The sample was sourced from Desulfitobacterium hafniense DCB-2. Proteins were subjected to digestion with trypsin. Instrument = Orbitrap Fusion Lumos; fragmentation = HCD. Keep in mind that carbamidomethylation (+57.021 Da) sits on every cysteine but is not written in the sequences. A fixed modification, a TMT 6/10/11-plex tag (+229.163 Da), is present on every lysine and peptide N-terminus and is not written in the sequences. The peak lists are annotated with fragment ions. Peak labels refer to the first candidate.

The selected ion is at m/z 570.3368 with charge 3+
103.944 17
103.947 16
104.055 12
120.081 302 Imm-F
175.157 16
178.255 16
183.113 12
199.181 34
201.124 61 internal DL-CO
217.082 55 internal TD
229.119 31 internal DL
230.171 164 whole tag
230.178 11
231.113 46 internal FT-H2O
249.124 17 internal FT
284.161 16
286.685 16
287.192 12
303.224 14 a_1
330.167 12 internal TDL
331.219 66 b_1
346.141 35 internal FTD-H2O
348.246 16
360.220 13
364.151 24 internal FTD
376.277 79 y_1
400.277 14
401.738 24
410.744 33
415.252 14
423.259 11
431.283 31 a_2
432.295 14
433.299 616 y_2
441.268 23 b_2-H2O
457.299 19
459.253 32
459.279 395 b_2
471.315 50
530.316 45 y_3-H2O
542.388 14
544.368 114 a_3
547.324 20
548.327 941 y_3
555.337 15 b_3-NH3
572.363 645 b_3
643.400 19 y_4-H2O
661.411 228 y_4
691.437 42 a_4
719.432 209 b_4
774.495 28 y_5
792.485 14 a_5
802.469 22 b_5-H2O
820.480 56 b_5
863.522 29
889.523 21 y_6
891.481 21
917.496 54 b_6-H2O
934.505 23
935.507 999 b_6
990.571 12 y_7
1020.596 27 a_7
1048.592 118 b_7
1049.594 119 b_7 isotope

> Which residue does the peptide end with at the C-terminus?
That is lysine (K).

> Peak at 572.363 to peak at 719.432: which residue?
For a gap of 147.069, the match is phenylalanine (F), with residue mass 147.068.

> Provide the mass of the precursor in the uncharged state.
Applying (m/z − 1.00728) × 3 yields 1707.989 Da.

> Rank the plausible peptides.
TQLFTDLIDGK [99%]

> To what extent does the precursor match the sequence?
A theoretical m/z of 570.3344 puts the error at +4.3 ppm.

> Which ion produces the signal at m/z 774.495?
At m/z 774.495: y_5, corresponding to the last 5 residues (LIDGK), charge 1+.

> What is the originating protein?
Uroporphyrinogen decarboxylase (URO-D) domain-containing protein (Dhaf_3885, B8FSB3), residues 9 to 19.